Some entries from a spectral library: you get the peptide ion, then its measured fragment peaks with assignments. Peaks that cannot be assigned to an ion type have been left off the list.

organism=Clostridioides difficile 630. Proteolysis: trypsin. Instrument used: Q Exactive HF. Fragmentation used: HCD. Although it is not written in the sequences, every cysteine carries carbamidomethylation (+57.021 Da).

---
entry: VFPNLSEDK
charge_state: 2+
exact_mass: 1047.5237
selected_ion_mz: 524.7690
mz: [102.055, 120.081, 129.103, 130.086, 147.113, 184.108, 199.072, 212.104, 217.083, 219.150, 247.145, 262.140, 325.187, 373.170, 391.186, 393.189, 401.701, 478.216, 591.303, 656.288, 688.316, 705.342, 784.383, 802.394]
rel_int: [0.03, 1.00, 0.25, 0.11, 0.18, 0.03, 0.03, 0.28, 0.12, 0.75, 0.13, 0.15, 0.12, 0.03, 0.03, 0.09, 0.37, 0.21, 0.21, 0.12, 0.08, 0.27, 0.03, 0.83]
label: ["immonium E", "immonium F", "y1-18", "y1-17", "y1", "int PN-28", "int SE-18", "int PN", "int SE", "a2", "b2", "y2", "int PNL", "y3-18", "y3", "y7-17(2+)", "y7(2+)", "y4", "y5", "int PNLSED", "y6-17", "y6", "y7-18", "y7"]
Confidence in the match: high

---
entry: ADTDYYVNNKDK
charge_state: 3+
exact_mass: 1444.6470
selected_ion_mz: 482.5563
mz: [129.103, 130.087, 136.076, 147.113, 159.077, 187.071, 189.087, 199.071, 217.082, 229.095, 243.146, 251.103, 262.140, 279.099, 299.140, 314.099, 327.135, 332.110, 357.191, 359.201, 362.134, 380.144, 390.237, 440.731, 442.163, 472.217, 487.254, 504.274, 522.262, 579.776, 601.295, 618.321, 630.301, 678.804, 700.368, 717.390, 863.427, 880.453, 1026.490, 1043.516, 1158.547]
rel_int: [0.24, 0.07, 1.00, 0.10, 0.31, 0.29, 0.15, 0.12, 0.24, 0.03, 0.02, 0.22, 0.10, 0.06, 0.19, 0.18, 0.09, 0.11, 0.03, 0.02, 0.02, 0.12, 0.06, 0.09, 0.07, 0.03, 0.03, 0.12, 0.14, 0.07, 0.14, 0.49, 0.09, 0.03, 0.10, 0.56, 0.07, 0.50, 0.03, 0.21, 0.08]
label: ["y1-18", "y1-17", "immonium Y", "y1", "a2", "b2", "int DT-28", "int DT-18", "int DT", "int NN", "int NK", "int DY-28", "y2", "int DY", "int YY-28", "int DTD-18", "int YY", "int DTD", "int NNK", "y6(2+)", "int TDY-18", "int TDY", "y3", "y7(2+)", "int DYY", "int NNKD", "y4-17", "y4", "y8(2+)", "y9(2+)", "y5-17", "y5", "y10(2+)", "y11-18(2+)", "y6-17", "y6", "y7-17", "y7", "y8-17", "y8", "y9"]
Confidence in the match: high

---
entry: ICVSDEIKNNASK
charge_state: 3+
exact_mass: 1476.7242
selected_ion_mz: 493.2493
mz: [102.055, 129.103, 130.087, 133.043, 147.113, 234.146, 246.128, 274.121, 332.109, 347.139, 419.226, 431.180, 443.244, 509.764, 533.269, 553.278, 602.814, 644.342, 661.364, 682.827, 774.449, 903.495, 1018.518, 1088.533, 1105.546]
rel_int: [0.18, 0.85, 0.31, 0.31, 0.41, 0.40, 0.22, 0.64, 0.67, 0.15, 0.14, 0.14, 0.20, 0.19, 0.53, 1.00, 0.65, 0.14, 0.85, 0.58, 0.41, 0.22, 0.38, 0.19, 1.00]
label: ["immonium E", "y1-18", "y1-17", "immonium C(cam)", "y1", "y2", "a2", "b2", "int SDE", "int CVS", "y4", "int VSDE", "y8-18(2+)", "y9(2+)", "y5", "y10(2+)", "y11(2+)", "y6-17", "y6", "y12(2+)", "y7", "y8", "y9", "y10-17", "y10"]
Confidence in the match: high

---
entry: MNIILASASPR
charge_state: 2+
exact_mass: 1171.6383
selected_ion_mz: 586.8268
mz: [104.053, 158.093, 175.119, 199.181, 200.140, 218.096, 227.175, 228.135, 229.064, 246.091, 255.145, 272.171, 331.180, 341.220, 359.173, 430.242, 444.265, 472.262, 517.274, 683.381, 701.394, 814.479, 927.562, 998.537, 1041.612]
rel_int: [0.18, 0.03, 0.17, 0.09, 0.08, 0.05, 0.07, 0.07, 0.10, 1.00, 0.12, 0.06, 0.03, 0.06, 0.38, 0.08, 0.03, 0.02, 0.25, 0.03, 0.91, 0.64, 0.21, 0.03, 0.06]
label: ["immonium M", "y1-17", "y1", "int II-28", "int NI-28", "a2", "int II", "int NI", "b2-17", "b2", "y2-17", "y2", "a3", "int NII", "b3", "y4", "a4", "b4", "y5", "y7-18", "y7", "y8", "y9", "b10", "y10"]
Confidence in the match: high